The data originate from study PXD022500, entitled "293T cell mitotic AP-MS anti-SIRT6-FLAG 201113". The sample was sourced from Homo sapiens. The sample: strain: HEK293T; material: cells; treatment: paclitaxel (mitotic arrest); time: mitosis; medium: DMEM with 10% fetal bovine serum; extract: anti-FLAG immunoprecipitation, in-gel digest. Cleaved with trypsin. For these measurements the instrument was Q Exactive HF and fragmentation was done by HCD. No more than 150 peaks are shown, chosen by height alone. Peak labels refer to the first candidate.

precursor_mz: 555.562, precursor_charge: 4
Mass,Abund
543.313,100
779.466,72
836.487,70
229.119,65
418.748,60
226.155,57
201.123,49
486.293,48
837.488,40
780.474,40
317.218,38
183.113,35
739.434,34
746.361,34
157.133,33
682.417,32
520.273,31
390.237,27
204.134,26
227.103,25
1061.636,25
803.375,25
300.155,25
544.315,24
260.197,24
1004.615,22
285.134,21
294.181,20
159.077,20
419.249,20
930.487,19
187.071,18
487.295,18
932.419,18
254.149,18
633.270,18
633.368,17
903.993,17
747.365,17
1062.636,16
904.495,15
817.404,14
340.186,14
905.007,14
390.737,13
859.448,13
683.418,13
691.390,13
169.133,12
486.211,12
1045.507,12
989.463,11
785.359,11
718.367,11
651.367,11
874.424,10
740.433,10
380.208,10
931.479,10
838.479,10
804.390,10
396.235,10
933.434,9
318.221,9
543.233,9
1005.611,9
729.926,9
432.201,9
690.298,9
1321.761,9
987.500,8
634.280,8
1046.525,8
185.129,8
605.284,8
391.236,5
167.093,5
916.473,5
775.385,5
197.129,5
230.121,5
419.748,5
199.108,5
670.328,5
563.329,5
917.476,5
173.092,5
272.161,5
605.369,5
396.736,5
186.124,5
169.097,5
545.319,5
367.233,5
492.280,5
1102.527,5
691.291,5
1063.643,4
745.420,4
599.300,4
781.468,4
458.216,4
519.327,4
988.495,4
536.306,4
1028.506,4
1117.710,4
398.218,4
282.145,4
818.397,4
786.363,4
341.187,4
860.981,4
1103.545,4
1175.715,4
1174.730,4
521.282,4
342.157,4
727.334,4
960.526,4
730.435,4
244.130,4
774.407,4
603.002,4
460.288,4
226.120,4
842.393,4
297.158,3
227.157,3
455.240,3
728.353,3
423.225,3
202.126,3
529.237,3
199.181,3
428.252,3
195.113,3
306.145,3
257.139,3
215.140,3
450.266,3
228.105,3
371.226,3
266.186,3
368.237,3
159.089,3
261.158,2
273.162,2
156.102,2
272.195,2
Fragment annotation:
204.134  y1 +K[Carbamidomethyl]
317.218  y2 +I
543.313  y4 +PE
272.161  y4^2+
739.434  y6 +PV
836.487  y7 +P
418.748  y7^2+
1061.636  y9 +PK
729.926  y12^2+ +HFI
903.993  y15^2+ +SNF
603.002  y15^3+
229.119  b2 +LD
300.155  b3 +A
1045.507  b9
186.124  y1-H2O
428.252  y3-H2O
282.145  b3-H2O
201.123  a2
294.181  int(PPV)
340.186  int(PEI)
391.236  int(PPVP)
398.218  int(HFI)
423.225  int(PVPE)
432.201  int(FHF)
486.211  int(SNFH)
519.327  int(PKPPV)
520.273  int(PPVPE)
536.306  int(PVPEI)
202.126  a2 13C
230.121  b2 13C
318.221  y2 13C
341.187  int(PEI) 13C
419.249  y7^2+ 13C
419.748  y7^2+ 13C2
521.282  int(PPVPE) 13C
544.315  y4 13C
545.319  y4 13C2
740.433  y6 13C
837.488  y7 13C
904.495  y15^2+ 13C
1062.636  y9 13C
1063.643  y9 13C2
Proposed sequence: LDALSNFHFIPKPPVPEIK[Carbamidomethyl]
Assignment confidence: 0.65
Lower-ranked matches: LDALSNFHFIPKPPVPE[Carbamidomethyl]IK, probability 0.05; none of these, probability 0.30
Observed mass: 2218.219 Da